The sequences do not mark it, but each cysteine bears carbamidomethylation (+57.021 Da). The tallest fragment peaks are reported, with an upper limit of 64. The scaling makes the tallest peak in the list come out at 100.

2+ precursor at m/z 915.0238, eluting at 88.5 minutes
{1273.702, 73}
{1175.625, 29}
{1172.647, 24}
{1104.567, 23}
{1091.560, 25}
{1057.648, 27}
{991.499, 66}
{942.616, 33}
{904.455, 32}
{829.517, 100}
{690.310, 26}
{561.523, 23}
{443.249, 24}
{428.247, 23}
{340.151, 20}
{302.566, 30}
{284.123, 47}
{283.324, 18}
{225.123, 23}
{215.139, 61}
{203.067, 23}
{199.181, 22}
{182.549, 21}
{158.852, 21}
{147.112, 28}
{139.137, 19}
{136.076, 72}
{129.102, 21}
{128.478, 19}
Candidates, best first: {"LLDTLTDDIPAFILIR": "very likely"}
PTMs: none
Precursor mass error: -0.8 ppm
Explained intensity: 31%
Backbone bonds with an ion: 6 of 15
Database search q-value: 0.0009
From protein: Vps41 beta-propeller domain-containing protein (ASPBRDRAFT_51785, A0A1L9UWN0)
Position in protein: 865-880
Taxon: Aspergillus brasiliensis
Stretches of unproven order: L1-T4, P10-R16
Fragment annotation: a2 (199.181), b4 (443.249), y7 (829.517), y8 (942.616), y9 (1057.648), y10 (1172.647), y11 (1273.702)

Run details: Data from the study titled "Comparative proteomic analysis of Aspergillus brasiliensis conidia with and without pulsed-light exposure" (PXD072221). Source organism: Aspergillus brasiliensis CBS 101740. Cleaved with trypsin. Run on Q Exactive HF.